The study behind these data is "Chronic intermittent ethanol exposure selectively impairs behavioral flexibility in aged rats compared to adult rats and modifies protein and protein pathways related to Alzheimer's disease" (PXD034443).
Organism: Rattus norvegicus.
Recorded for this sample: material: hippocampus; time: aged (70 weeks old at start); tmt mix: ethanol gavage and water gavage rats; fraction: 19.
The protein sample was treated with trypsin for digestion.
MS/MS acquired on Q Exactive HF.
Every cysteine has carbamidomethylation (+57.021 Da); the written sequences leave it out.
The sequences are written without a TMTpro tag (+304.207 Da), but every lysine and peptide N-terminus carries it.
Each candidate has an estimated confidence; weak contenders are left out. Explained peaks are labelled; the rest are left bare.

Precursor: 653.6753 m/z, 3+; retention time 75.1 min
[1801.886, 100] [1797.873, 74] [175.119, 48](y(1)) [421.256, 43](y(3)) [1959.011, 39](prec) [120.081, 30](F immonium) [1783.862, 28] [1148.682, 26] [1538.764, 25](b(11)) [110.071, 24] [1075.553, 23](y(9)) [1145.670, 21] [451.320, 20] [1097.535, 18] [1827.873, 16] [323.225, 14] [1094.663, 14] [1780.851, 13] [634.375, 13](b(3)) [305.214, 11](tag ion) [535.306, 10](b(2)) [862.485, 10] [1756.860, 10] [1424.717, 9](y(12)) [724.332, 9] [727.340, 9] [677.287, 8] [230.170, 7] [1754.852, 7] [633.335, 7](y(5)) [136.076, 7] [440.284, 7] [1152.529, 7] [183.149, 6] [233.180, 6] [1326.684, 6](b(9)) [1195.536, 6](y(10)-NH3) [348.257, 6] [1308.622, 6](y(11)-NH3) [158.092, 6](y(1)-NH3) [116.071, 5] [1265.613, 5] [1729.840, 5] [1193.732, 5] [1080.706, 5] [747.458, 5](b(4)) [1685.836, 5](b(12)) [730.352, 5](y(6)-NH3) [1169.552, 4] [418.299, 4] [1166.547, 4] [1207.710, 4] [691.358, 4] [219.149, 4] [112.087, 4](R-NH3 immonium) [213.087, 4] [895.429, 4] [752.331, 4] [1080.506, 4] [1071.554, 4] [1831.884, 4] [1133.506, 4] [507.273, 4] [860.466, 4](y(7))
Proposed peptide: TEVIDNTLNPDFVR + a sodium ion in place of a proton (+21.982 Da) (site open) (probable, 90%)
Precursor neutral mass: 1958.004 Da